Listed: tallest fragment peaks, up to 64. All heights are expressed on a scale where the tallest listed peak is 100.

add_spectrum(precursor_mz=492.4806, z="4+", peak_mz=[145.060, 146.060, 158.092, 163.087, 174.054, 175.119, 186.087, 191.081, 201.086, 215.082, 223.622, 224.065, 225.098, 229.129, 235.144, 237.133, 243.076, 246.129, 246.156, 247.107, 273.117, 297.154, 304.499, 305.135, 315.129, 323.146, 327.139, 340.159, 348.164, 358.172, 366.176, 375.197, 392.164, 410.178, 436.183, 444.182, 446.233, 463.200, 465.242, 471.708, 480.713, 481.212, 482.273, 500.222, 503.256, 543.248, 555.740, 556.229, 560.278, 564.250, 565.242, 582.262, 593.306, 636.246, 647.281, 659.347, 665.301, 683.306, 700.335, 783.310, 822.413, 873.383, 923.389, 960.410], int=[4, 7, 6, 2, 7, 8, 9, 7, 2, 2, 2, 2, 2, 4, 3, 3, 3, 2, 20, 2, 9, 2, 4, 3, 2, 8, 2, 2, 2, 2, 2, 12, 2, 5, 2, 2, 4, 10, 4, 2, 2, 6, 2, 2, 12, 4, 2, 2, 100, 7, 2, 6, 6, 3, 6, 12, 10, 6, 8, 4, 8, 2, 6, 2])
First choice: NAHSATTW[Trp->Kynurenin]SGQYVGGAEAR, probability 0.90
PTMs: oxidation to kynurenine on W8
Monoisotopic mass: 1965.8929 Da
Backbone bonds with an ion: 16 of 18
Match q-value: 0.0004
Taxon: Streptomyces avidinii
Observed mass: 1965.893 Da
Fragment annotation: 145.060: internal SG, 158.092: a2, 175.119: y1, 186.087: b2, 201.086: internal AE, 223.622: y4++, 225.098: internal HS, 229.129: y2-NH3, 246.156: y2, 273.117: internal SGQ, 305.135: b3-H2O, 315.129: internal GGAE, 323.146: b3, 358.172: y3-NH3, 375.197: y3, 392.164: b4-H2O, 410.178: b4, 436.183: internal TW[Trp->Kynurenin]SG, 446.233: y4, 463.200: b5-H2O, 471.708: b9-H2O++, 480.713: b9++, 481.212: b5, 503.256: y5, 543.248: y6-NH3, 560.278: y6, 564.250: b6-H2O, 582.262: b6, 659.347: y7, 665.301: b7-H2O, 683.306: b7, 822.413: y8, 873.383: b8, 960.410: b9

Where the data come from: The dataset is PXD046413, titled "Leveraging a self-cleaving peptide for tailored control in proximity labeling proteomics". The sample derives from Homo sapiens. Conditions of this sample: material: cells; extract: streptavidin pull-down of biotinylated proteins. Proteins were digested with trypsin. The experiment used Q Exactive HF as its mass spectrometer. Multiply charged fragments may be listed at their singly charged m/z, since the data were charge-deconvoluted.